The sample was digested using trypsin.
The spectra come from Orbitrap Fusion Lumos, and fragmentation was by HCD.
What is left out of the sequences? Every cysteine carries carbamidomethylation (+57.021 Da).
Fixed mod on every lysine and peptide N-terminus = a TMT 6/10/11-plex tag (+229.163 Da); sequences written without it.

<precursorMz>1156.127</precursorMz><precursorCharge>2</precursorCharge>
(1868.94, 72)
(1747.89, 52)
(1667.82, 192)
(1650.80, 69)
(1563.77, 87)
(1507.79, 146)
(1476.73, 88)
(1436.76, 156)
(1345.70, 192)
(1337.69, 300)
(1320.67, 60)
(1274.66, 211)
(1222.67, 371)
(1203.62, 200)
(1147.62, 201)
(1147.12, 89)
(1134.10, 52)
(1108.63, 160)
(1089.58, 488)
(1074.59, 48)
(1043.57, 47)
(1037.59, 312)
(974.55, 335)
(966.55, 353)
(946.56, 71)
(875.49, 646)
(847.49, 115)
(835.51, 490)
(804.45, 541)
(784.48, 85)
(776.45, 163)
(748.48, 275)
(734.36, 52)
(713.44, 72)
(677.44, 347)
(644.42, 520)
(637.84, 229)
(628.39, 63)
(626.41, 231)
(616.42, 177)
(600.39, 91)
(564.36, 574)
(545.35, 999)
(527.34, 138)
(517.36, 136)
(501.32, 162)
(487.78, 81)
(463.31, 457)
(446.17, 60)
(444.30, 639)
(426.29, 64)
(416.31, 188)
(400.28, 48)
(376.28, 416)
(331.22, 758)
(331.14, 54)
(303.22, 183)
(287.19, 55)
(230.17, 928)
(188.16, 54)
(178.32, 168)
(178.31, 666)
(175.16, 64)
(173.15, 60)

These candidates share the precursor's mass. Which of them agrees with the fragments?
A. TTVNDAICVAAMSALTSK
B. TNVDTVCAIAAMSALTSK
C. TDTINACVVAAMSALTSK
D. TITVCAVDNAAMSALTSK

Pick D, TITVCAVDNAAMSALTSK. The b and y ions that match come to 16 for A, 16 for B, 16 for C and 28 for D.

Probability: 99%
Assigned peaks: y1 = 376.28, y2 = 463.31, y3 = 564.36, y4 = 677.44, y5 = 748.48, y6 = 835.51, y7 = 966.55, y8 = 1037.59, y9 = 1108.63, y10 = 1222.67, y11 = 1337.69, y12 = 1436.76, y13 = 1507.79, y14 = 1667.82, b1 = 331.22, b2 = 444.30, b3 = 545.35, b4 = 644.42, b5 = 804.45, b6 = 875.49, b7 = 974.55, b8 = 1089.58, b9 = 1203.62, b10 = 1274.66, b11 = 1345.70, b12 = 1476.73, b13 = 1563.77, b15 = 1747.89, y11-NH3 = 1320.67, y14-NH3 = 1650.80, b2-H2O = 426.29, b3-H2O = 527.34, b4-H2O = 626.41, a1 = 303.22, a2 = 416.31, a3 = 517.36, a4 = 616.42, a5 = 776.45, a6 = 847.49, a7 = 946.56, precursor-H2O++ = 1147.12, precursor-NH3++ = 1147.62, int VCA = 331.14, int CAVD = 446.17, cleaved tag = 230.17